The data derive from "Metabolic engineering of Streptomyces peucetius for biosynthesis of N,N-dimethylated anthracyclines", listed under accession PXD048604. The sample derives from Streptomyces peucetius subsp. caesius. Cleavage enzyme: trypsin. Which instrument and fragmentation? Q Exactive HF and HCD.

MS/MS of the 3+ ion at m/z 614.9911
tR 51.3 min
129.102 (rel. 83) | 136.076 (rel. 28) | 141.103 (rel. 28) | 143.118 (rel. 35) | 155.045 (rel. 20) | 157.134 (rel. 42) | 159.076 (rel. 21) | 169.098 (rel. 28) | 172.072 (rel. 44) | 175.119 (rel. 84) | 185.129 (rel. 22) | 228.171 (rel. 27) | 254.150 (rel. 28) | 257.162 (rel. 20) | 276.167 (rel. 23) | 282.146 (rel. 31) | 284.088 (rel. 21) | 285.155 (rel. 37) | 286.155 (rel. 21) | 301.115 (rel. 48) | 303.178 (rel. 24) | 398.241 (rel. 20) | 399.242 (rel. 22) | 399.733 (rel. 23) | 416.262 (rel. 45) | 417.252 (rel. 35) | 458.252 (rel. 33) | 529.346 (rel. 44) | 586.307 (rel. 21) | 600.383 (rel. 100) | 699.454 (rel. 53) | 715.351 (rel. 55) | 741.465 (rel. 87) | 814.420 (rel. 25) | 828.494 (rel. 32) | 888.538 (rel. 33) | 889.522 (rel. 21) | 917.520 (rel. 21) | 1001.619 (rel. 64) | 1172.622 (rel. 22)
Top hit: GNEISAVGDATEVALIQR [secure, 99%]
Modified residues: none | Chemical formula: C77H131N23O29 | Calculated monoisotopic mass: 1841.9483 Da | Mass error: +1.7 ppm | Measured neutral mass: 1841.951 Da
Ion assignments:
155.05	b2-NH3+
172.07	b2+
175.12	y1+
284.09	b3-NH3+
286.16	y2-NH3+
301.12	b3+
303.18	y2+
416.26	y3+
529.35	y4+
600.38	y5+
699.45	y6+
828.49	y7+
1172.62	y11+